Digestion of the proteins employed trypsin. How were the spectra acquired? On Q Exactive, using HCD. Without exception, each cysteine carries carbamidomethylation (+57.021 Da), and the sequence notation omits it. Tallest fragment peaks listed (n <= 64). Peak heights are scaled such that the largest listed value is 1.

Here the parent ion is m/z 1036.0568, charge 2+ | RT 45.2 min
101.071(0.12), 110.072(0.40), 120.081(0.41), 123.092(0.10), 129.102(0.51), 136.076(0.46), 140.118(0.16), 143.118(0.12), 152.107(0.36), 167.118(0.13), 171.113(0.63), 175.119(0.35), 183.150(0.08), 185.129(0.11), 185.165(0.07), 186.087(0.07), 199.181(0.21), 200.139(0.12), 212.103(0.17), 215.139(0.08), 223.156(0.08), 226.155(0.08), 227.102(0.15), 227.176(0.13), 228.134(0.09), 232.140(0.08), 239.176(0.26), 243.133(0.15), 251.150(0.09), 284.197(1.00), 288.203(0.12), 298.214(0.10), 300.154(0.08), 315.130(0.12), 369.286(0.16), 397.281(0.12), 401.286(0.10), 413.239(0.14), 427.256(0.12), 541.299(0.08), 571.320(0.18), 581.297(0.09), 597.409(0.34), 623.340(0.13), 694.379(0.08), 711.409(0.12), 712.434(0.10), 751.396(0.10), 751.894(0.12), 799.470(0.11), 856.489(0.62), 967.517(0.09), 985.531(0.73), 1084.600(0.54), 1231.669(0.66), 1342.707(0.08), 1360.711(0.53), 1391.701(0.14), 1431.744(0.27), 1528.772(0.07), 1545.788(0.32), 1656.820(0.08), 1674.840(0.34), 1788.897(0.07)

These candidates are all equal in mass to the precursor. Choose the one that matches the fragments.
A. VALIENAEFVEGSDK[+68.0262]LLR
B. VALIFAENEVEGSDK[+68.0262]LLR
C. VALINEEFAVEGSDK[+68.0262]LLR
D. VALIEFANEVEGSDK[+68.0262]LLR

Candidate A.

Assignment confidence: very strong, 99%
Fragment annotation: imm(F) 120.08; a2 143.12; b2 171.11; y1 175.12; AL internal 185.13; NA internal 186.09; LI-CO internal 199.18; IE-CO internal 215.14; LI internal 227.18; IE internal 243.13; b3 284.20; y2 288.20; ALI internal 298.21; ENA internal 315.13; a4 369.29; b4 397.28; y3 401.29; ALIE internal 427.26; y4 597.41; b6-NH3 623.34; b7-NH3 694.38; b7 711.41; y5 712.43; y6 799.47; y7 856.49; y8-H2O 967.52; y8 985.53; y9 1084.60; y10 1231.67; y11-H2O 1342.71; y11 1360.71; y12 1431.74; y13-NH3 1528.77; y13 1545.79; y14-H2O 1656.82; y14 1674.84